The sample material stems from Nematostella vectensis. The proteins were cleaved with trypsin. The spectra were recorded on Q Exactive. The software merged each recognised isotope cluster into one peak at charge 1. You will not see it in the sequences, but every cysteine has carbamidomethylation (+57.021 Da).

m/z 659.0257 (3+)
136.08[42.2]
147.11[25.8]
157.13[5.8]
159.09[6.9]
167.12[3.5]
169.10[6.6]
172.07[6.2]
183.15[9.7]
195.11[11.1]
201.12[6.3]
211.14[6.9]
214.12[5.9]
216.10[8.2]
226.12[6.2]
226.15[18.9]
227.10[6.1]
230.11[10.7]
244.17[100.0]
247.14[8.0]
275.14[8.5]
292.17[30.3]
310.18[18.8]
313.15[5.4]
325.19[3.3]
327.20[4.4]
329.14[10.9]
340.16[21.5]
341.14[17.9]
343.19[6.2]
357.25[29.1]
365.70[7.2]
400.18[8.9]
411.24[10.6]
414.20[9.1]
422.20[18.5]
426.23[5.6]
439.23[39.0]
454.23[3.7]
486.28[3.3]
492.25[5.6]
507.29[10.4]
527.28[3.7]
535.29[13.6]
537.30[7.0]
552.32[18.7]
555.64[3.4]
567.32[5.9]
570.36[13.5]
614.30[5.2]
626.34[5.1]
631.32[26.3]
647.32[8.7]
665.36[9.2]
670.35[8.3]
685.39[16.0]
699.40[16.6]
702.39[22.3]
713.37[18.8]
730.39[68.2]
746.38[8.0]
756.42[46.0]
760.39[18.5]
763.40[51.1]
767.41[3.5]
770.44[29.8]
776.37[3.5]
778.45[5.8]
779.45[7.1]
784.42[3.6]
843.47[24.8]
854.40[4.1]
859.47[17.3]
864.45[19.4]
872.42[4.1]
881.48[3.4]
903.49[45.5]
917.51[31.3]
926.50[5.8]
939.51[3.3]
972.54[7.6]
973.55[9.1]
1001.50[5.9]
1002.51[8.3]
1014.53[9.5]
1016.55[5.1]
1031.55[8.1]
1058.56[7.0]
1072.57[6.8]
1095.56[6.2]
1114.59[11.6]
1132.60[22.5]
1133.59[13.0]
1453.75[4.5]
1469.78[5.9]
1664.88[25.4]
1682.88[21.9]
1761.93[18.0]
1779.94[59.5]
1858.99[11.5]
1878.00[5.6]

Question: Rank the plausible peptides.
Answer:
1. YKPAGNVLTQFADNVLPK [firm, 99%]

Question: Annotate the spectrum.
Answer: 244.17 [y_2], 730.39 [b_7], 756.42 [y_7], 903.49 [y_8], 136.08 [immonium Y], 439.23 [PAGNV internal], 292.17 [b_2], 357.25 [y_3], 631.32 [b_6], 147.11 [y_1], 843.47 [b_8], 1132.60 [y_10], 702.39 [a_7], 340.16 [PAGN internal], 226.15 [y_2-18], 713.37 [b_7-17], 552.32 [PAGNVL internal], 685.39 [y_6], 570.36 [y_5], 1114.59 [y_10-18], 195.11 [b_3^2], 329.14 [DNV internal], 230.11 [TQ internal], 183.15 [LP-28 internal], 1014.53 [y_9-17], 400.18 [ADNV internal], 275.14 [b_2-17], 1031.55 [y_9], 365.70 [b_7^2], 211.14 [LP internal], 1072.57 [b_10], 169.10 [PA internal], 172.07 [GN internal], 226.12 [PAG internal], 214.12 [NV internal], 926.50 [b_9-18], 614.30 [b_6-17], 327.20 [NVL internal]